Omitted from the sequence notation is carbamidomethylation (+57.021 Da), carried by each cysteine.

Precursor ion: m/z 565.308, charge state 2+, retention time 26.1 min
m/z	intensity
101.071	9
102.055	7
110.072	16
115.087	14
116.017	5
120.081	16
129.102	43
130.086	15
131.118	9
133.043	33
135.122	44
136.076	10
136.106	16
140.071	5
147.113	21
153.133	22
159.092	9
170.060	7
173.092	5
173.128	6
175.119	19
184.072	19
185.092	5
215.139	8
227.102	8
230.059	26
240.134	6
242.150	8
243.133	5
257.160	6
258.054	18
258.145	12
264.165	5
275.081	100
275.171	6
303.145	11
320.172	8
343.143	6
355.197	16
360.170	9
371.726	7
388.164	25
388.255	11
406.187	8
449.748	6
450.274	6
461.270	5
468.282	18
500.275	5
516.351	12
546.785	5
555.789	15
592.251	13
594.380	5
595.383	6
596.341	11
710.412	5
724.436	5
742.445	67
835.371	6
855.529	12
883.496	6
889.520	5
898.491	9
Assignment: CNLPEKLQK
Confidence: confident, 99%
Close rivals: -
Elemental formula: C48H84N14O15S; Calculated mass: 1128.5961 Da; Share of listed intensity explained: 52%; Bonds covered: 6 of 8; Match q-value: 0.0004
Matched peaks: b(2)+ = 275.08, y(6)+ = 742.45, y(1)-H2O+ = 129.10, a(1)+ = 133.04, b(3)+ = 388.16, y(1)+ = 147.11, b(2)-NH3+ = 258.05, LPEK internal = 468.28, PEK internal = 355.20, y(1)-NH3+ = 130.09, y(2)-NH3+ = 258.15, y(7)+ = 855.53, y(4)+ = 516.35, y(3)+ = 388.26, PEKLQ internal = 596.34, immonium Q = 101.07, a(3)+ = 360.17, y(6)++ = 371.73, immonium E = 102.06, y(2)-H2O+ = 257.16, y(2)+ = 275.17, y(6)-H2O+ = 724.44

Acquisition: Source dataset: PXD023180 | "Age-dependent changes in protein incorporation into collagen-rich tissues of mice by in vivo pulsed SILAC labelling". Derived from Mus musculus. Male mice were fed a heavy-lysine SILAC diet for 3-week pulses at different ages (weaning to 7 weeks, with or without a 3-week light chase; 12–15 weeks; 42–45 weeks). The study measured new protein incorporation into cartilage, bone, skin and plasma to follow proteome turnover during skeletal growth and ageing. Recorded for this sample: treatment: pulsed SILAC heavy lysine diet. Cleaved with trypsin. Spectra were acquired by HCD fragmentation.